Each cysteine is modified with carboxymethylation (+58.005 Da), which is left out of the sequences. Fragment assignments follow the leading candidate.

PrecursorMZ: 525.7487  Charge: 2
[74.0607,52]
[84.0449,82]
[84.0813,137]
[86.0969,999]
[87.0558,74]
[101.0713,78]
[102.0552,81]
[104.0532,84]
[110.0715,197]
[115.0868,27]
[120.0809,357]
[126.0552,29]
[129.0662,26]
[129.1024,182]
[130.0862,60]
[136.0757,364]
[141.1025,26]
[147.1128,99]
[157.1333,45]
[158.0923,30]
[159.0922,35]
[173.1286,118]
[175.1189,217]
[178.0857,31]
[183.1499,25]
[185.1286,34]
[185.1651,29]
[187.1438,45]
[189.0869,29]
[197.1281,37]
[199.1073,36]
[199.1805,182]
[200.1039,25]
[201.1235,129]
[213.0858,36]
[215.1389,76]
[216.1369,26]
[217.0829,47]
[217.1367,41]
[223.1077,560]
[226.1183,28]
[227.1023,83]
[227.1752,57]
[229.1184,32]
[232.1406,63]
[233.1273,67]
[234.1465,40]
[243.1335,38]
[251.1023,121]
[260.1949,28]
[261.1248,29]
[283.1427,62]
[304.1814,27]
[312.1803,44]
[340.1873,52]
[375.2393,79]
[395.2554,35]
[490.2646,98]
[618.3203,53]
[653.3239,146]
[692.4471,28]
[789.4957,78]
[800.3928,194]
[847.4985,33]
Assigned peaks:
| m/z | ion |
|---|---|
| 175.1189 | y1 +R |
| 490.2646 | y4 +DVT |
| 653.3239 | y5 +Y |
| 800.3928 | y6 +F |
| 251.1023 | b2 +SY |
| 158.0923 | y1-NH3 |
| 223.1077 | a2 |
| 74.0607 | immonium T |
| 120.0809 | immonium F |
| 136.0757 | immonium Y |
Candidate peptides:
1. SYFYDVTR (firm)
Modifications: none | Elemental formula: C49H67N11O15 | Error: +1.0 ppm | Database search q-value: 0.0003 | Order not shown by the fragments: S1-Y2, D5-T7

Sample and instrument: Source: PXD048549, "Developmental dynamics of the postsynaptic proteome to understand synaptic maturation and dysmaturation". Species listed for the study: Callithrix jacchus and Mus musculus. Recorded for this sample: health: normal; time: adult; extract: postsynaptic density fraction. Proteolysis was carried out with trypsin. Instrument: Q Exactive HF-X (fragmentation by HCD).